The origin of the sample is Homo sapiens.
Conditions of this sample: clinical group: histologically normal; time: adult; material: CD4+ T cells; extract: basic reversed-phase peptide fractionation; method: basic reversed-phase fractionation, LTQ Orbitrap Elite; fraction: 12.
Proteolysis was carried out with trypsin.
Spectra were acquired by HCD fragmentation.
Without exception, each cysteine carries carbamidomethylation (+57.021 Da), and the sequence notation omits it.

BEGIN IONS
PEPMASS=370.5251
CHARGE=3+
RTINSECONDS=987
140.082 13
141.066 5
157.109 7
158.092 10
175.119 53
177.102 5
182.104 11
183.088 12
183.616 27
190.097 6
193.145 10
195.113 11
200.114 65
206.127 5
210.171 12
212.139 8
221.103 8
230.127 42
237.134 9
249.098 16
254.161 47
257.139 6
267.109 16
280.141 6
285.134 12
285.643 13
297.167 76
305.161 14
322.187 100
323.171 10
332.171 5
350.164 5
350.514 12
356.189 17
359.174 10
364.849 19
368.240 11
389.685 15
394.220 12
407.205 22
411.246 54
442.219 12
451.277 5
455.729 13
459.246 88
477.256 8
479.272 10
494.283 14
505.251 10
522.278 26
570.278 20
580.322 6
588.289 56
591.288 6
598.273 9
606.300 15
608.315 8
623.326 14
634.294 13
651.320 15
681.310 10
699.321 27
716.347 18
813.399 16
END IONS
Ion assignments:
175.119	y1 +R
322.187	y2 +F
459.246	y3 +H
230.127	y3(2+)
588.289	y4 +E
716.347	y5 +Q
813.399	y6 +P
407.205	y6(2+)
455.729	y7(2+) +P
200.114	b1 +(carb)-R
297.167	b2 +P
394.220	b3 +P
522.278	b4 +Q
651.320	b5 +E
157.109	y1-H2O
158.092	y1-NH3
305.161	y2-NH3
442.219	y3-NH3
570.278	y4-H2O
285.643	y4-H2O(2+)
699.321	y5-NH3
350.164	y5-NH3(2+)
280.141	b2-NH3
140.082	b2-H2O(2+)
505.251	b4-NH3
634.294	b5-NH3
494.283	a4
623.326	a5
364.849	prec-NH3(3+)
195.113	internal PP
249.098	internal EH-H2O
257.139	internal HF-CO
267.109	internal EH
285.134	internal HF
323.171	internal PPQ
Putative peptide: (carb)-RPPQEHFR [99%]
Elemental formula: C48H72N18O13
Calculated mass: 1108.5526 Da
Precursor mass error: +0.8 ppm
Bonds covered: 7 of 7
Organism: Homo sapiens
Order taken from the database: none